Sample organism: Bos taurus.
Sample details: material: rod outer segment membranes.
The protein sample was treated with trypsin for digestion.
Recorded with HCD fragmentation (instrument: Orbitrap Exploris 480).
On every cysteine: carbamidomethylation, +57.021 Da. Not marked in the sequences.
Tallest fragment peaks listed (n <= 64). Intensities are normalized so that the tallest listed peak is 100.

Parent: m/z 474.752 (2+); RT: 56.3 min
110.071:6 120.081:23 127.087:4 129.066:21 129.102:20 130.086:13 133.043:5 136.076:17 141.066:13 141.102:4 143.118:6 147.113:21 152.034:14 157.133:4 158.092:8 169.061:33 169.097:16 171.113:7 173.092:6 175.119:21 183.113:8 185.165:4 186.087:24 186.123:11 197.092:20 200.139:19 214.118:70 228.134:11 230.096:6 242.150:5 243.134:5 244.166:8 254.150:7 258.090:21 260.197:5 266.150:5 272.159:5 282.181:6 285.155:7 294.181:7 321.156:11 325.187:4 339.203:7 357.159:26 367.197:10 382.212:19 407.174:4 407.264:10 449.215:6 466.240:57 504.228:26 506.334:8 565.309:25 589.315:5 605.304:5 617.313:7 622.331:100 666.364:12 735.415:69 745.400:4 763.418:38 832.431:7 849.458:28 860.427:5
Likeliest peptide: GQPCVFIK
Assignment confidence: 99%
Lower-ranked matches: none close
Molecular formula: C43H69N11O11S | Theoretical neutral mass: 947.4899 Da | Bond coverage: 6 of 7 | Species: Bos taurus | Precursor neutral mass: 947.489 Da | Specificity: one end was not made by the enzyme | Order not shown by the fragments: G1-Q2
Peak identities: imm. F 120.08, y1-H2O 129.10, y1-NH3 130.09, imm. C(cam) 133.04, y1 147.11, a2 158.09, b2-NH3 169.06, b2 186.09, y2 260.20, internal PCV 357.16, y6++ 382.21, internal CVF 407.17, y3 407.26, parent-NH3++ 466.24, internal PCVF 504.23, y4 506.33, internal PCVFI 617.31, y5 666.36, y6 763.42